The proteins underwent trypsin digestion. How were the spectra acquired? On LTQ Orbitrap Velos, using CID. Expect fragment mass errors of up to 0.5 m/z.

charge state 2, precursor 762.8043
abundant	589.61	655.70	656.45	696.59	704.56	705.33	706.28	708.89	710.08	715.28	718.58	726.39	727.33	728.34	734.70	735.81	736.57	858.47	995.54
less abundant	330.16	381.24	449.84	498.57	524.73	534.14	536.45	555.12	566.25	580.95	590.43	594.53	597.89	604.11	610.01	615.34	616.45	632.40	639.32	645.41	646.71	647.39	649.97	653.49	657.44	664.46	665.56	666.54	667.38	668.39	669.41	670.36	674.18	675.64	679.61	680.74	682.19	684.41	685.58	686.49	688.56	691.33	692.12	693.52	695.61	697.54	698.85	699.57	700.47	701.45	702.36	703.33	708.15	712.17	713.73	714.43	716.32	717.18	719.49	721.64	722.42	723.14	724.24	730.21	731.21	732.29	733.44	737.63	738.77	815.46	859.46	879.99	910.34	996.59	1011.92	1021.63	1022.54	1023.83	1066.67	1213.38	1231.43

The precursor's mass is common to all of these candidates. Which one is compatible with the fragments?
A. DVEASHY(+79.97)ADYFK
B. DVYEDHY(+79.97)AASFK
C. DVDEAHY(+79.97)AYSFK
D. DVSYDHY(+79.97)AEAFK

C (DVDEAHY(+79.97)AYSFK). The matched b and y ions number 6 for A, 5 for B, 15 for C and 6 for D.

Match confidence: 0.98
Labelled peaks: 381.24 [y3] | 615.34 [y5] | 858.47 [y6] | 995.54 [y7] | 330.16 [b3] | 667.38 [b6] | 910.34 [b7] | 1231.43 [b10] | 524.73 [y8-H2O^2] | 1213.38 [b10-H2O] | 639.32 [a6] | 668.39 [b6 13C] | 859.46 [y6 13C] | 996.59 [y7 13C]